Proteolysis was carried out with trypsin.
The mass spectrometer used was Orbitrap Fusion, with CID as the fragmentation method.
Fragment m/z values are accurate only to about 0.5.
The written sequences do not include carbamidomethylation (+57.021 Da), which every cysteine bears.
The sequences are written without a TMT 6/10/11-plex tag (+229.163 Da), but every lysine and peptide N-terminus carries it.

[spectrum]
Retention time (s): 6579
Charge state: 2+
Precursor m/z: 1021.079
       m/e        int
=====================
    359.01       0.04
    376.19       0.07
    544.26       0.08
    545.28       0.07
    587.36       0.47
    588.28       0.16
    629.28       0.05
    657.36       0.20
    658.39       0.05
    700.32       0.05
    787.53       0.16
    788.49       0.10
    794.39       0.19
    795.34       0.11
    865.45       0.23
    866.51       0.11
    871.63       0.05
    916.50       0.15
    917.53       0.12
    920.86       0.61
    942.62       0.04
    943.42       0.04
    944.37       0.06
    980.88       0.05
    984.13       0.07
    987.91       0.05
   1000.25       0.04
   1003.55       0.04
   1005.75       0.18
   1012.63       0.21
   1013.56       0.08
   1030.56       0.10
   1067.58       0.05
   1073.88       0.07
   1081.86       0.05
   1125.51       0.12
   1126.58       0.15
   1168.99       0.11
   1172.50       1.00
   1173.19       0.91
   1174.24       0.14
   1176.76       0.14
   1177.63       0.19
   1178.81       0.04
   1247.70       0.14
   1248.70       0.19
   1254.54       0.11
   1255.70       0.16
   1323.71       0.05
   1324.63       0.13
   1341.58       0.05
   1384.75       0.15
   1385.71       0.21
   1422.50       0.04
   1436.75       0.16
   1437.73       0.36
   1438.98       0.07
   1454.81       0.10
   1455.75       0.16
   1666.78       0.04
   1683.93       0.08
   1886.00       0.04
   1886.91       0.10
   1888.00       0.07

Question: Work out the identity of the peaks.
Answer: y1 at 376.19, y3 at 587.36, y4 at 700.32, y5 at 787.53, y6 at 916.50, y8 at 1176.76, y9 at 1247.70, y10 at 1384.75, b3 at 544.26, b4 at 657.36, b5 at 794.39, b6 at 865.45, b8 at 1125.51, b9 at 1254.54, b10 at 1341.58, b11 at 1454.81, b10-H2O at 1323.71, b10-NH3 at 1324.63, b11-H2O at 1436.75, b11-NH3 at 1437.73, a4 at 629.28, y3 iso1 at 588.28, b4 iso1 at 658.39, y5 iso1 at 788.49, b5 iso1 at 795.34, b6 iso1 at 866.51

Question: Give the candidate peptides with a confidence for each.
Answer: EANIHAFIESLPNK
How sure: 99%

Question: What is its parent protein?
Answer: ATP-dependent translocase ABCB1 (ABCB1, P08183), residues 1151 to 1164.

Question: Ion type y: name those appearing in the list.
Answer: y1, y3, y4, y5, y6, y8, y9 and y10.

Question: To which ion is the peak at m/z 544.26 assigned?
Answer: The signal at m/z 544.26 corresponds to b3, namely the first 3 residues (EAN), charge 1+.